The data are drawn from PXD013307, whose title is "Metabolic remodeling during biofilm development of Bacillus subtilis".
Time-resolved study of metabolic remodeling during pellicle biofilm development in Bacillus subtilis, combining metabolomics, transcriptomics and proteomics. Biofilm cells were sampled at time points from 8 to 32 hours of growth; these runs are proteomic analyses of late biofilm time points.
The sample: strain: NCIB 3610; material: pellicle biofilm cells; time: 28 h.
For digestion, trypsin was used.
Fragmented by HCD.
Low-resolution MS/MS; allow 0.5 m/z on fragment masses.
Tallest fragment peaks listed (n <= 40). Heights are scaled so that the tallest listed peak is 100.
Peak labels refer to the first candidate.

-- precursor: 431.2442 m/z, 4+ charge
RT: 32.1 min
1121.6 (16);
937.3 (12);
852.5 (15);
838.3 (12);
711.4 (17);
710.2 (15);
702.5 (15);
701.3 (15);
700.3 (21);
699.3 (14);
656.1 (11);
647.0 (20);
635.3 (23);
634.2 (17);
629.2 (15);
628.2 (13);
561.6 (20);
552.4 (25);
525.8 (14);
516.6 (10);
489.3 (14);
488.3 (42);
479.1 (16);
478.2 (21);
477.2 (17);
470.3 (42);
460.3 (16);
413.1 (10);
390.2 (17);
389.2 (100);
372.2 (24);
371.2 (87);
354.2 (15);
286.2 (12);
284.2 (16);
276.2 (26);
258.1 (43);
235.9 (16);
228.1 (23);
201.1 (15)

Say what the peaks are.
y3 (389.2), y3-H2O (371.2), y2-H2O (258.1), y4 (488.3), y4-H2O (470.3), y2 (276.2), b11-H2O^2 (552.4), y12-H2O^2 (647.0), b11^2 or y10^2 (561.6), y3+i (390.2), b3 (284.2), b11 (1121.6), b8 (852.5), y4+i (489.3), b10^2 (525.8), y12^2 (656.1)

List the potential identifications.
LAVQSTDHPTALVLTR
Confidence: 99%
Also possible: none

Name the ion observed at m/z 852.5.
The identity of the m/z 852.5 peak is b8: the first 8 residues (LAVQSTDH), charge 1+.

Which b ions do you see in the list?
b3, b8, b10 and b11.

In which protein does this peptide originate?
Transketolase (tkt, P45694), residues 505 to 520.